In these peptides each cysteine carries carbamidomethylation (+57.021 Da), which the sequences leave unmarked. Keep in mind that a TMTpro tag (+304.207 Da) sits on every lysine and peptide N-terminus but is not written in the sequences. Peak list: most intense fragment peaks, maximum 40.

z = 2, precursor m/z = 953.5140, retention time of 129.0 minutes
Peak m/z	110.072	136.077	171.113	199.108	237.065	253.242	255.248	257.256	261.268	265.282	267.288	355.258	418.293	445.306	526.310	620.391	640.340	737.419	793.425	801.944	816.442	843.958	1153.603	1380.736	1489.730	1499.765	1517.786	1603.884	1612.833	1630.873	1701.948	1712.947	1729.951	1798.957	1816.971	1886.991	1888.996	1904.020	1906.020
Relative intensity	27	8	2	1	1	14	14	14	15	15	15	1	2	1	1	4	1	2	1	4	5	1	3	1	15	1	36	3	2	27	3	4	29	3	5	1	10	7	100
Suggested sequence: LTTPTYGDLNHLVSA (0.99)
Modifications: only the fixed ones
Theoretical neutral mass: 1905.0168 Da
Mass error: -1.8 ppm
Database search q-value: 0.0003
Peptide ends: one end was not made by the enzyme
Residues the ladder does not order: P4-D8
Labelled peaks:
parent: 1906.020
b11: 1517.786
b13: 1729.951
b12: 1630.873
Imm-H: 110.072
Imm-Y: 136.077
b14: 1816.971
b3: 620.391
b8: 1153.603
a13: 1701.948
b14-H2O: 1798.957
b1: 418.293
b11-H2O: 1499.765
b10: 1380.736
y6: 640.340

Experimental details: Organism of origin: Cricetulus griseus. Recorded for this sample: run type: fraction series; strain: CHO-K1 GS; material: cells; extract: tryptic peptides, high pH reversed-phase fraction; fraction: fraction 3. enzyme=trypsin. What were the spectra measured on? timsTOF Pro.